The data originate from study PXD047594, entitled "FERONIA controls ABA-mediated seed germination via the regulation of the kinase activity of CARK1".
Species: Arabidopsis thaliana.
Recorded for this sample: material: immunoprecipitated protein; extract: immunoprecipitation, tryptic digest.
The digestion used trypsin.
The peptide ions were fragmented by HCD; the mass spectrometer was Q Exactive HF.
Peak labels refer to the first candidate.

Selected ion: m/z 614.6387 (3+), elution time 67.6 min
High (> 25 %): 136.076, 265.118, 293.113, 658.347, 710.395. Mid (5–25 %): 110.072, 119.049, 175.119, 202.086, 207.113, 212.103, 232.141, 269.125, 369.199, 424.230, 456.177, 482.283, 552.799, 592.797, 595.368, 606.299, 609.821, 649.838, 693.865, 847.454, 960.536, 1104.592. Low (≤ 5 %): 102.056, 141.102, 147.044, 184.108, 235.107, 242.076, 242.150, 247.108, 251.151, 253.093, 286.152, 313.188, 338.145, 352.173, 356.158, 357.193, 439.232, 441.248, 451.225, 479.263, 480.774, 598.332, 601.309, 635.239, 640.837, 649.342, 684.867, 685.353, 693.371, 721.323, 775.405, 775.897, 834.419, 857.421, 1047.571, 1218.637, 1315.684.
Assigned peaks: [(175.119, "y1 +R"), (232.141, "y2 +G"), (369.199, "y3 +H"), (482.283, "y4 +L"), (595.368, "y5 +I"), (710.395, "y6 +D"), (847.454, "y7 +H"), (424.230, "y7 2+"), (960.536, "y8 +L"), (480.774, "y8 2+"), (1047.571, "y9 +S"), (1104.592, "y10 +G"), (552.799, "y10 2+"), (1218.637, "y11 +N"), (609.821, "y11 2+"), (1315.684, "y12 +P"), (658.347, "y12 2+"), (693.865, "y13 2+ +A"), (293.113, "b2 +YE"), (456.177, "b3 +Y"), (352.173, "y3-NH3"), (693.371, "y6-NH3"), (601.309, "y11-NH3 2+"), (649.342, "y12-H2O 2+"), (649.838, "y12-NH3 2+"), (684.867, "y13-H2O 2+"), (685.353, "y13-NH3 2+"), (265.118, "a2"), (184.108, "internal PN-CO"), (207.113, "internal YA-CO"), (212.103, "internal PN"), (235.107, "internal YA"), (251.151, "internal LH"), (253.093, "internal HD"), (269.125, "internal PNG"), (356.158, "internal PNGS"), (479.263, "internal LHDI"), (606.299, "internal PNGSLH"), (102.056, "imm E"), (110.072, "imm H"), (136.076, "imm Y")]
Candidate: YEYAPNGSLHDILHGR (99%)
PTMs: none | Formula: C82H120N24O25 | Theoretical neutral mass: 1840.8856 Da | Bond coverage: 14 of 15 | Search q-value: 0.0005 | Taxon: Arabidopsis thaliana | Order not fixed by the main ion series: Y1-E2